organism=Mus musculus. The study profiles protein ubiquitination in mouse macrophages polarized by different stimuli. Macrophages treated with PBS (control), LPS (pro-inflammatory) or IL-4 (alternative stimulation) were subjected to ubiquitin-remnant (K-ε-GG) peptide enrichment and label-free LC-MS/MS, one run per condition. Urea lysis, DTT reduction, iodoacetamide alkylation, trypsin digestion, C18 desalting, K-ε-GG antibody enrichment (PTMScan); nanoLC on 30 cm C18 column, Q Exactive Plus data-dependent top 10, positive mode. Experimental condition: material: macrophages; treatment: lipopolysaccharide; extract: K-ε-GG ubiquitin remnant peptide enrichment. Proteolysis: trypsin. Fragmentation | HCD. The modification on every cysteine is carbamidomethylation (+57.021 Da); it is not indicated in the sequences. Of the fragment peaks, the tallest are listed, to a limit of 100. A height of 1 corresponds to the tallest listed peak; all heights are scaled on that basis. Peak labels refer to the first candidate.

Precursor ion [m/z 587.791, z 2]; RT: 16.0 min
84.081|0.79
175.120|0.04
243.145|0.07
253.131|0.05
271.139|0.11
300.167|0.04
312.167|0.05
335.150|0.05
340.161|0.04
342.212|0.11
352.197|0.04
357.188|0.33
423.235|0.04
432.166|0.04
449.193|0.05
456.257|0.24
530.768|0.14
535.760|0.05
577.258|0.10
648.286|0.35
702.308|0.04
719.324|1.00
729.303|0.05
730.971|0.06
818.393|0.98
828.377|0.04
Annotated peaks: y1 +R (175.120), y2 +C (335.150), y3 +N (449.193), y4 +Q (577.258), y5 +A (648.286), y6 +A (719.324), y7 +V (818.393), y8(2+) +K(gg) (530.768), b2 +NK(gg) (357.188), b3 +V (456.257), y3-NH3 (432.166), b2-NH3 (340.161), internal AAQ (271.139), internal K(gg)V (342.212)
Leading candidate: NK(gg)VAAQNCR
Confidence: 99%
Lower-ranked matches: none
Mods: a diglycine remnant of ubiquitin on K2; Elemental formula: C45H79N19O16S; Monoisotopic mass: 1173.5673 Da; Intensity explained: 73%; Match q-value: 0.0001; Neutral mass: 1173.567 Da; Order not fixed by the main ion series: none